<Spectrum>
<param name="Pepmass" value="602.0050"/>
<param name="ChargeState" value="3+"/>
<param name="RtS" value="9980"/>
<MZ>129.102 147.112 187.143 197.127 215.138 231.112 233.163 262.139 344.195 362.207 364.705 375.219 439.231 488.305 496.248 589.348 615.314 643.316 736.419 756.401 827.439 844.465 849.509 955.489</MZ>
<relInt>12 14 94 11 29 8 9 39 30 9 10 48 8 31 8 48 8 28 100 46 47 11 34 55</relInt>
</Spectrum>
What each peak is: y1 (147.11) | y2 (262.14) | y3 (375.22) | y4 (488.31) | y5 (589.35) | y6 (736.42) | y7 (849.51) | b2 (215.14) | b4 (439.23) | b5 (496.25) | b6 (643.32) | b7 (756.40) | b8 (827.44) | b9 (955.49) | y1-H2O (129.10) | b2-H2O (197.13) | a2 (187.14) | internal IFT-H2O (344.20) | internal IFT (362.21)
Suggested sequence: TLSHGFLAQIFTILDK (0.99)
Modifications: none
Monoisotopic mass: 1802.9931 Da
Precursor mass error: +0.1 ppm
Explained intensity: 94%
Bonds covered: 13 of 15
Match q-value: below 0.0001
Order not shown by the fragments: T1-L2, S3-H4

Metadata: Organism: Saccharomyces cerevisiae. Sample details: material: whole cell lysate, affinity pulldown eluate; medium: YPD; time: mid-exponential phase. The protease here was trypsin. Instrument | Q Exactive.